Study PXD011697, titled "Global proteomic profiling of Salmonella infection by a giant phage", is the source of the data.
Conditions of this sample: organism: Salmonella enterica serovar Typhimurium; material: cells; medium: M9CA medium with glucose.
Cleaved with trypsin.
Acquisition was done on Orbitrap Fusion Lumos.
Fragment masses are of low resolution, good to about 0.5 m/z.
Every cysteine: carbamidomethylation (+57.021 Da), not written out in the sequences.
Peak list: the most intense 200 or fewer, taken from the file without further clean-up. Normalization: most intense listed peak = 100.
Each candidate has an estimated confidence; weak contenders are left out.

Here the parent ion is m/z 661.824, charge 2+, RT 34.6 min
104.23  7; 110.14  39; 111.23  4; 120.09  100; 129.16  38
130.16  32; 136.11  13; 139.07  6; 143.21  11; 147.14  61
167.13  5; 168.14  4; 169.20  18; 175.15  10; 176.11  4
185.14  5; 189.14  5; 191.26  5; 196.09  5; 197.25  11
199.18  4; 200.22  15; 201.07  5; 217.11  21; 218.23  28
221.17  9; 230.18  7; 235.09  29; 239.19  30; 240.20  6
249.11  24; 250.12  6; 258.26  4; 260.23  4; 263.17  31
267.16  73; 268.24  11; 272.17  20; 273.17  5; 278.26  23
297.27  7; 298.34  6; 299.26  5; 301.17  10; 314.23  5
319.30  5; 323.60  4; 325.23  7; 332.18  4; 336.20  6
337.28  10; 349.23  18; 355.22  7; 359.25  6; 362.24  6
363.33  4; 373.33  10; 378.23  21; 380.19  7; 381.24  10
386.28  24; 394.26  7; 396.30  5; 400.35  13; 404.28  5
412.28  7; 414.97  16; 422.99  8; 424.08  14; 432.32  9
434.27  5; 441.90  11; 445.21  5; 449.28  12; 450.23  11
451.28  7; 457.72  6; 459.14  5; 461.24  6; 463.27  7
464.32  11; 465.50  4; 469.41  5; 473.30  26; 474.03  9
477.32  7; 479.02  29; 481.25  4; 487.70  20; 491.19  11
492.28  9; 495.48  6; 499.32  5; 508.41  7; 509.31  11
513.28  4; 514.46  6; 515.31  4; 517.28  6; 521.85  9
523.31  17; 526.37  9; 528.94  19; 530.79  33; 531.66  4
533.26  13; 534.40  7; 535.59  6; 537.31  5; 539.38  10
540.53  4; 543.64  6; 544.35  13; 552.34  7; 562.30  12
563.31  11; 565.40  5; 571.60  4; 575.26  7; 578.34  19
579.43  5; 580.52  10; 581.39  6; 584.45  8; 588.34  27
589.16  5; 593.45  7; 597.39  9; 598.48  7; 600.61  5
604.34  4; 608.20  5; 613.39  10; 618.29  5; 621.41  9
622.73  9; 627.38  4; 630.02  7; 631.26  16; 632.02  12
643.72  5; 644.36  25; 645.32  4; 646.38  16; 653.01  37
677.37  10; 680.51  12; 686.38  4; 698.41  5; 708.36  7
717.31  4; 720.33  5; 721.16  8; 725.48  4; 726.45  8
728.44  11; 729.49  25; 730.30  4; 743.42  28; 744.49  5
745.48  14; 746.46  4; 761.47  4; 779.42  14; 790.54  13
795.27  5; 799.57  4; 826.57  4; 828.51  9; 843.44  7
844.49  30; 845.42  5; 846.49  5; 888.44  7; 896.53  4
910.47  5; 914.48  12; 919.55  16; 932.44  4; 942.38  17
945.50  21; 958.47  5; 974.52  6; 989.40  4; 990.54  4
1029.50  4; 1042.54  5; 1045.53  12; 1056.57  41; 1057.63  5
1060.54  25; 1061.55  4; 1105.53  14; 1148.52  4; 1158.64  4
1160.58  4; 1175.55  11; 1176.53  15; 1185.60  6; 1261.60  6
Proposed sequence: HEHELVTQAMK [90%]
Modifications: none | Cleavages seen: 10 of 10 | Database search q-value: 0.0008 | Observed mass: 1321.633 Da | Order taken from the database: none
Peak assignments:
147.14: y1
278.26: y2
349.23: y3
477.32: y4
578.34: y5
677.37: y6
790.54: y7
919.55: y8
1056.57: y9
528.94: y9(2+)
1185.60: y10
267.16: b2
404.28: b3
533.26: b4
646.38: b5
745.48: b6
974.52: b8
1045.53: b9
1176.53: b10
129.16: y1-H2O
249.11: b2-H2O
386.28: b3-H2O
828.51: b7-H2O
1158.64: b10-H2O
239.19: a2
653.01: precursor-H2O(2+)
104.23: imm(M)
579.43: y5+i
746.46: b6+i
1057.63: y9+i